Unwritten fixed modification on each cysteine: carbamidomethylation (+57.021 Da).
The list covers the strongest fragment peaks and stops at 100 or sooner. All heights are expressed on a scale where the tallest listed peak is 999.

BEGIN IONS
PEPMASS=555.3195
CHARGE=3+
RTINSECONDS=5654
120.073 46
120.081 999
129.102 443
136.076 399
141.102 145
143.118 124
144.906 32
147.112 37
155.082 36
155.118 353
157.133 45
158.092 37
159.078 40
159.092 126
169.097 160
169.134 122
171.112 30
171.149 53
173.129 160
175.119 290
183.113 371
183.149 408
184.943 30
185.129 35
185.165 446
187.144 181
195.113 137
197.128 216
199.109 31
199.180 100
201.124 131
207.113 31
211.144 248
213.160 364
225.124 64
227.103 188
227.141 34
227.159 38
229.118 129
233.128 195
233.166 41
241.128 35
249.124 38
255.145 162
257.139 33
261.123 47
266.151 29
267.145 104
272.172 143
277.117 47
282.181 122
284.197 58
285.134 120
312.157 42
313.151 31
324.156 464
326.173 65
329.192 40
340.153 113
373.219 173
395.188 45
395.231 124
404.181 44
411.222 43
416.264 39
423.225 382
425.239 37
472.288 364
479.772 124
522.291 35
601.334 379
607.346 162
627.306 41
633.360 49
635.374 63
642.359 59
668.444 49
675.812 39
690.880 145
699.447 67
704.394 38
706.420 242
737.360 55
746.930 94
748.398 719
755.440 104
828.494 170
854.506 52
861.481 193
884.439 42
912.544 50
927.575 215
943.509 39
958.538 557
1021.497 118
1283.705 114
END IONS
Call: VLAPPEVPLFEVTPR - confident
Formula: C79H126N18O21; Monoisotopic mass: 1662.9345 Da; Error: +1.3 ppm; Backbone bonds with an ion: 12 of 14; From protein: Heavy metal efflux pump, CzcA family (MXAN_3449, Q1D6S7); Location: 709-723; Taxon: Myxococcus xanthus; Order not fixed by the main ion series: V1-L2, P5-E6
Matched peaks:
y1 175.119
y2 272.172
y3 373.219
y4 472.288
y5 601.334
y6 748.398
y7 861.481
y8 958.538
y8++ 479.772
y11 1283.705
y11++ 642.359
y12++ 690.880
b2 213.160
b3 284.197
b6 607.346
b7 706.420
y1-NH3 158.092
y2-NH3 255.145
a2 185.165
int(AP-CO) 141.102
int(LA-CO) 157.133
int(AP) 169.097
int(VP-CO) 169.134
int(TP-CO) 171.112
int(VT-CO) 173.129
int(VT-H2O) 183.113
int(PL-CO) 183.149
int(LA) 185.129
int(PP) 195.113
int(VP) 197.128
int(TP) 199.109
int(VT) 201.124
int(PL) 211.144
int(PE) 227.103
int(EV) 229.118
int(FE-CO) 249.124
int(APP) 266.151
int(FE) 277.117
int(LAP) 282.181
int(PPE) 324.156
int(PEV) 326.173
int(PPEV) 423.225
int(PPEVPL) 633.360
imm F 120.081

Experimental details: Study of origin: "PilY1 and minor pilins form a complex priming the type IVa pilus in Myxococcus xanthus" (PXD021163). Species: Myxococcus xanthus DK 1622. Sample conditions: strain: DK1622 derivative. Proteins were digested with trypsin. The instrument in this experiment was Q Exactive.